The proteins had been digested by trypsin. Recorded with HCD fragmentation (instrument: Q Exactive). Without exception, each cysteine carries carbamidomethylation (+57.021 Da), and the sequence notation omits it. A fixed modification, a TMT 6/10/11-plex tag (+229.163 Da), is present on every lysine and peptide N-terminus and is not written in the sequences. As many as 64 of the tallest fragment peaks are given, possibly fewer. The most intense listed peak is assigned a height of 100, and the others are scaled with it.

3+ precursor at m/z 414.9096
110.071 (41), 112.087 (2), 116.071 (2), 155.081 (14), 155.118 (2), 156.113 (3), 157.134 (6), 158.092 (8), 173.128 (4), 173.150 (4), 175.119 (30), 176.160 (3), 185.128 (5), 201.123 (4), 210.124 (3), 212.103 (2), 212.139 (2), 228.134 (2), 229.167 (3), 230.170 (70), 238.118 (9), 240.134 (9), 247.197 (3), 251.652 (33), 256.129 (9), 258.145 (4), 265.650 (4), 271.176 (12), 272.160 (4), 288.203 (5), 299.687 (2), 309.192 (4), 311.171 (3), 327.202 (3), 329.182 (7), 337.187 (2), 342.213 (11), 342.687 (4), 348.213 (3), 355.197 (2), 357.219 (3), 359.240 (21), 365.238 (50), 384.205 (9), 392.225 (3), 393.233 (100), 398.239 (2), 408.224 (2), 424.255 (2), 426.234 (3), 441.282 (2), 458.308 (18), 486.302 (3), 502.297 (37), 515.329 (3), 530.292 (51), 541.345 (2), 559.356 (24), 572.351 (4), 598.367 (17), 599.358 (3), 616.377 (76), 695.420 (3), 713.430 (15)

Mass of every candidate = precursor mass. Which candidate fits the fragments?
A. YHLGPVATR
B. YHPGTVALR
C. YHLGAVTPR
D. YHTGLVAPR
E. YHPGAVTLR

B, i.e. YHPGTVALR. Per candidate, the matched b and y ions number 6 for A, 12 for B, 6 for C, 6 for D and 10 for E.

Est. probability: 99%
What each peak is:
y1	175.119
y2	288.203
y3	359.240
y4	458.308
y5	559.356
y6	616.377
y7	713.430
y7++	357.219
b1	393.233
b2	530.292
b2++	265.650
b4++	342.687
y1-NH3	158.092
y2-NH3	271.176
y3-NH3	342.213
y4-NH3	441.282
y5-H2O	541.345
y6-H2O	598.367
y6-H2O++	299.687
y7-H2O	695.420
y7-H2O++	348.213
b5-H2O++	384.205
a1	365.238
a2	502.297
int PG	155.081
int AL-CO	157.134
int TV-CO	173.128
int AL	185.128
int TV	201.123
int PGT-H2O	238.118
int GTV-H2O	240.134
int PGT	256.129
int GTV	258.145
int TVA	272.160
int GTVA	329.182
int PGTV	355.197
int PGTVA	426.234
imm. H	110.071
imm. R-NH3	112.087
whole tag	230.170